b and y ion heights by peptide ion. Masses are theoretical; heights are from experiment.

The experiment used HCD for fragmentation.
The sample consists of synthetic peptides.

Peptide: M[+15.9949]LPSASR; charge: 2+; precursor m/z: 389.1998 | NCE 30
517.273(100) "y(5)"
259.140(13) "y(5)++"
420.220(8) "y(4)"
175.119(8) "y(1)"
261.127(5) "b(2)"
333.188(2) "y(3)"
630.357(2) "y(6)"
262.151(1) "y(2)"

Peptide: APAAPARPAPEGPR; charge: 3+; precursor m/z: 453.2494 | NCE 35
595.325(100) "y(12)++"
524.288(66) "y(10)++"
559.807(48) "y(11)++"
169.097(22) "b(2)"
175.119(16) "y(1)"
643.852(14) "y(13)++"
240.134(14) "b(3)"
723.378(11) "y(7)"
329.193(10) "y(3)"
555.289(9) "y(5)"
272.172(7) "y(2)"
311.171(4) "b(4)"

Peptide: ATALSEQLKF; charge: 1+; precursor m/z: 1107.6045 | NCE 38
294.181(100) "y(2)"
244.129(78) "b(3)"
173.092(56) "b(2)"
357.213(53) "b(4)"
444.245(29) "b(5)"
573.288(17) "b(6)"
407.265(11) "y(3)"
751.398(6) "y(6)"
701.346(6) "b(7)"
935.520(5) "y(8)"
535.324(4) "y(4)"
166.086(3) "y(1)"

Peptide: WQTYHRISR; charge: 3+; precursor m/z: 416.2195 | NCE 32
466.757(100) "y(7)++"
530.786(87) "y(8)++"
175.119(29) "y(1)"
416.233(25) "y(6)++"
334.701(18) "y(5)++"
375.235(15) "y(3)"
493.254(9) "b(7)++"
262.151(9) "y(2)"
266.172(8) "y(4)++"
315.145(2) "b(2)"
536.770(2) "b(8)++"
831.458(1) "y(6)"
668.395(1) "y(5)"

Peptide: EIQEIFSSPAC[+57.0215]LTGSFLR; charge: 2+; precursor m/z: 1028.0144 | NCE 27
1121.577(100) "y(10)"
1442.710(82) "y(13)"
500.235(73) "b(4)"
1295.641(61) "y(12)"
1208.609(42) "y(11)"
371.193(37) "b(3)"
613.319(34) "b(5)"
1555.794(15) "y(14)"
680.373(14) "y(6)"
579.325(14) "y(5)"
760.388(14) "b(6)"
953.487(9) "y(8)"
1684.836(8) "y(15)"
793.457(7) "y(7)"
175.119(6) "y(1)"
435.271(5) "y(3)"
847.420(5) "b(7)"
243.134(5) "b(2)"
1024.524(4) "y(9)"
288.203(4) "y(2)"
522.303(3) "y(4)"
934.452(3) "b(8)"
906.951(3) "y(16)++"
561.292(2) "y(10)++"
1812.895(1) "y(16)"
604.808(1) "y(11)++"
778.401(1) "y(14)++"
721.858(1) "y(13)++"
842.922(1) "y(15)++"

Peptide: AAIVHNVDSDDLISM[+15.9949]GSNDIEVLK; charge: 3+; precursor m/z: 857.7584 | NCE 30
1137.517(100) "b(11)"
1250.601(85) "b(12)"
1250.615(85) "y(23)++"
1208.583(82) "y(11)"
974.515(72) "y(9)"
569.262(60) "b(11)++"
147.113(31) "y(1)"
1363.685(31) "b(13)"
260.197(29) "y(2)"
705.404(25) "b(7)"
1121.551(23) "y(10)"
604.795(23) "y(11)++"
917.494(18) "y(8)"
488.308(18) "y(4)"
625.804(18) "b(12)++"
359.265(18) "y(3)"
1022.490(11) "b(10)"
561.279(8) "y(10)++"
492.293(8) "b(5)"
601.392(7) "y(5)"
1450.717(6) "b(14)"
820.431(5) "b(8)"
143.081(5) "b(2)"
256.166(5) "b(3)"